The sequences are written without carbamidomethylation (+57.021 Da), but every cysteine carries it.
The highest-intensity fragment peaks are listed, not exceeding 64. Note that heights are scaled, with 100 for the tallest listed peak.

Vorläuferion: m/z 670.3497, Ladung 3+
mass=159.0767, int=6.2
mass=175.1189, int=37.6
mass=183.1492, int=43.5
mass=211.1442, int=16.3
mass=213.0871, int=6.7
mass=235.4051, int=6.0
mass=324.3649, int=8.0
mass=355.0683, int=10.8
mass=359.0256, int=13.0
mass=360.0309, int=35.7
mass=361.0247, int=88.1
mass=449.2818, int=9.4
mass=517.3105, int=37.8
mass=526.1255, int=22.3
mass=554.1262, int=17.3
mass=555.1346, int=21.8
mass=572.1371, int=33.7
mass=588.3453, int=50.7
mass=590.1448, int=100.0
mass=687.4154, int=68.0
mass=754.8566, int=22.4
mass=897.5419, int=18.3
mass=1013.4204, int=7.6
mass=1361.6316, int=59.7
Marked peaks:
| m/z | ion |
|---|---|
| 159.0767 | b2 |
| 175.1189 | y1 |
| 449.2818 | y9^2 |
| 517.3105 | y5 |
| 588.3453 | y6 |
| 687.4154 | y7 |
Candidate sequences: {"SAFTSAFTSPDPIVASAALR": 0.90}
Modifications: none
Monoisotopic mass: 2008.0266 Da
Precursor mass error: +0.4 ppm
Cleavages seen: 6 of 19
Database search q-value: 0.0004
Protein match: TOG domain-containing protein (gcn-1, B3CJ34)
Residues: 2482-2501
Order not shown by the fragments: S1-A2, F3-D11, P12-I13, S16-L19

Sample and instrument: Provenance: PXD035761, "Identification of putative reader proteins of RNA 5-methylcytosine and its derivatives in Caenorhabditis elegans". Source species: Caenorhabditis elegans. Recorded for this sample: material: whole worm lysate, RNA bait pulldown; time: gravid adult; medium: NGM plates with E. coli HB101. The peptides come from proteins digested with trypsin. The peptides were measured on Q Exactive. The software merged each recognised isotope cluster into one peak at charge 1.